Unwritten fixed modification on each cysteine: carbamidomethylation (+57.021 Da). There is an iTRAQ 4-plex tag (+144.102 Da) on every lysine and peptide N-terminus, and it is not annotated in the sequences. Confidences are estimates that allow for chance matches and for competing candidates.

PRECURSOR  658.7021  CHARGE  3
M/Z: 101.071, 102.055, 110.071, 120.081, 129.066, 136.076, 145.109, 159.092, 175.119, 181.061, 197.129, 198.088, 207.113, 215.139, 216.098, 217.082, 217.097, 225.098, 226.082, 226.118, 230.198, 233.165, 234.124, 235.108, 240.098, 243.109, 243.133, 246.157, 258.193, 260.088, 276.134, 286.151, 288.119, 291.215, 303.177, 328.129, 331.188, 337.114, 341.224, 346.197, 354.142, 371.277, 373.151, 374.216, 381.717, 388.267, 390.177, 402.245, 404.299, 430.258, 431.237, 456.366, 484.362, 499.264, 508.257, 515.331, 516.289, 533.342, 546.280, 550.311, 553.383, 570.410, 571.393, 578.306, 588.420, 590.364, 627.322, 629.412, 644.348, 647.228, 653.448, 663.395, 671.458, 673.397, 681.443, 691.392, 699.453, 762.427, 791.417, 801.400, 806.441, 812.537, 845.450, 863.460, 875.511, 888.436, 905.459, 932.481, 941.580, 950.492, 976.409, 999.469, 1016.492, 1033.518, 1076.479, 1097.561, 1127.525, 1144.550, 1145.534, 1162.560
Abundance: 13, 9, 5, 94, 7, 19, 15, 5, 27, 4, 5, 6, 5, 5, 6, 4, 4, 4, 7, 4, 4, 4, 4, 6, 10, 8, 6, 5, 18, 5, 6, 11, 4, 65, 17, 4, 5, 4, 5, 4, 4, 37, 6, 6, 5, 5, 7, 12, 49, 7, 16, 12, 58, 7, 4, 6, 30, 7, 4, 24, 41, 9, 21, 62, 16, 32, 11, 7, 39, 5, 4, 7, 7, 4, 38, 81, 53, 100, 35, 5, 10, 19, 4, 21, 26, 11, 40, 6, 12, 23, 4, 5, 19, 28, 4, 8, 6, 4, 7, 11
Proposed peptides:
#1 LLLSQLEQNFQNVQR (high)
Molecular formula: C84[13C]3H144N25[15N]O26
Theoretical neutral mass: 1973.0816 Da
Mass error: +1.4 ppm
Explained intensity: 51%
Cleavages seen: 14 of 14
Protein: Cilia- and flagella-associated protein 157 (Cfap157, Q0VFX2)
Location: 311-325
Protein's organism: Mus musculus
Order not fixed by the main ion series: none
Assignments: imm(F) at 120.081 | b3 at 484.362 | b5 at 699.453 | b4-H2O at 553.383 | y7 at 905.459 | y5 at 644.348 | b5-H2O at 681.443 | b2 at 371.277 | y6 at 791.417 | y4 at 516.289 | y8 at 1033.518 | y1 at 175.119 | b4 at 571.393 | b6 at 812.537 | y8-NH3 at 1016.492 | b1 at 258.193 | y2 at 303.177 | tag ion at 145.109 | imm(Q) at 101.071 | a3 at 456.366 | b7 at 941.580 | y3 at 402.245 | y9 at 1162.560 | y5-NH3 at 627.322 | y2-NH3 at 286.151 | y7-NH3 at 888.436 | imm(E) at 102.055 | internal QN at 243.109 | y9-NH3 at 1145.534 | y4-NH3 at 499.264 | a5 at 671.458 | internal QNF at 390.177 | internal SQ-H2O at 198.088 | internal LE at 243.133 | internal SQ at 216.098 | internal FQ at 276.134 | internal LE-CO at 215.139 | a1 at 230.198 | y9-H2O at 1144.550

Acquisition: Material from Mus musculus was analysed. Sample details: material: sperm; itraq mix: Cmtm4 knockout and wild type. Enzymatic digestion was performed using trypsin. The measurements were made on Q Exactive.